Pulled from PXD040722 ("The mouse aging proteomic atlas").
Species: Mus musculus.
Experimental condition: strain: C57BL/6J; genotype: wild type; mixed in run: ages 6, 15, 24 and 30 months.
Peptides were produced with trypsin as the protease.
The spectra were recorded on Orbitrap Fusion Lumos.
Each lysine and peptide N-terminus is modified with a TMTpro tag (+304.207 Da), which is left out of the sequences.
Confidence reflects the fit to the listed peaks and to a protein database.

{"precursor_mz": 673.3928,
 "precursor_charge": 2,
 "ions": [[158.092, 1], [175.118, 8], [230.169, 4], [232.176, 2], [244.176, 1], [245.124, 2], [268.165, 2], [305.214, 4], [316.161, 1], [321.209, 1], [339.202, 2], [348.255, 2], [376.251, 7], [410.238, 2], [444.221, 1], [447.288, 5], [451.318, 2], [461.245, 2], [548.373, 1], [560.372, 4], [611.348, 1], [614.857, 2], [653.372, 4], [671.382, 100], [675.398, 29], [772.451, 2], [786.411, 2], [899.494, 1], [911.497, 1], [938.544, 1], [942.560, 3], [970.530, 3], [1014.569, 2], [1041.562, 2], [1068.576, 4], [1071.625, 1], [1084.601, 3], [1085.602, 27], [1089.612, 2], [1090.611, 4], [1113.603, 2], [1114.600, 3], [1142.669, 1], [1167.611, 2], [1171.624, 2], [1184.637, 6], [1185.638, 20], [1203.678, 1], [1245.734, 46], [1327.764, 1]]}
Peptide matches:
- AAIDPLGAASR	0.99
Elemental formula: C52[13C]7H101N15[15N]2O18; Monoisotopic mass: 1344.7686 Da; Precursor error: +1.8 ppm; Cleavage: one end was not made by the enzyme
Fragment annotation: 671.382: y7+, 675.398: b4+, 175.118: y1+, 376.251: b1+, 447.288: b2+, 305.214: cleaved tag, 560.372: b3+, 653.372: y7-H2O+, 970.530: y10+, 942.560: b7+, 772.451: b5+, 348.255: a1+, 245.124: y2-NH3+, 410.238: PLGAA internal, 339.202: PLGA internal, 786.411: y8+, 268.165: PLG internal, 461.245: y5+, 158.092: y1-NH3+, 444.221: y5-NH3+, 316.161: y3-NH3+, 899.494: y9+